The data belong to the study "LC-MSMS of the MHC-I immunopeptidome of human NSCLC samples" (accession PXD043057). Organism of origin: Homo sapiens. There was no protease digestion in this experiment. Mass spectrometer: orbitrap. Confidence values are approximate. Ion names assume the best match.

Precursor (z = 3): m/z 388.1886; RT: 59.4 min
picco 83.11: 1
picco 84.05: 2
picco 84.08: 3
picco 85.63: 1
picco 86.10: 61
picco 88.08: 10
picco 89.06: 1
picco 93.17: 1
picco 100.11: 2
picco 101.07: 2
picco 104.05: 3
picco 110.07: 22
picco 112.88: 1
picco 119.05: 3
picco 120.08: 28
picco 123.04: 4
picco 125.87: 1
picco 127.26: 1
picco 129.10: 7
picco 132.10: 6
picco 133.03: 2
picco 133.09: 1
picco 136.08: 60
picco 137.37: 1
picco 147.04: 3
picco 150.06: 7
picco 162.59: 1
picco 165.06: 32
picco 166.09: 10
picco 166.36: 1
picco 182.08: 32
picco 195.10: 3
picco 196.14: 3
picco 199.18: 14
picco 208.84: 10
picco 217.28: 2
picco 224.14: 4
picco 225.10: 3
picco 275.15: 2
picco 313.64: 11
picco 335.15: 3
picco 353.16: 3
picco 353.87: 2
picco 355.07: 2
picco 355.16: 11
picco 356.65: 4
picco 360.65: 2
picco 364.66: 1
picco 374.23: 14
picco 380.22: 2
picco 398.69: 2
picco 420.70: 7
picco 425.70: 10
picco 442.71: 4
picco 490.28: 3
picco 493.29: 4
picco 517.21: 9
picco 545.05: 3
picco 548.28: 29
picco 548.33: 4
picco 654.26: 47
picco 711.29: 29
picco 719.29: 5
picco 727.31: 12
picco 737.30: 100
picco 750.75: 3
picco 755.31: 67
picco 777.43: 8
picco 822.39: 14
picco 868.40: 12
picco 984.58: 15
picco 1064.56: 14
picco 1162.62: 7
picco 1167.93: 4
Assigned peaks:
84.05: imm(E-H2O)
86.10: imm(L/I)
110.07: imm(H)
136.08: imm(Y)
182.08: y1
225.10: b2
425.70: b7-H2O++
517.21: b4
654.26: b5
727.31: a6
737.30: b6-H2O
755.31: b6
868.40: b7
Matches:
1. HSEYHTLLY, confident, 98%
Elemental formula: C54H75N13O16
Protein match: Histone deacetylase 5 (HDAC5, Q9UQL6)
Organism: Homo sapiens
Residues the ladder does not order: H1-S2, E3-Y4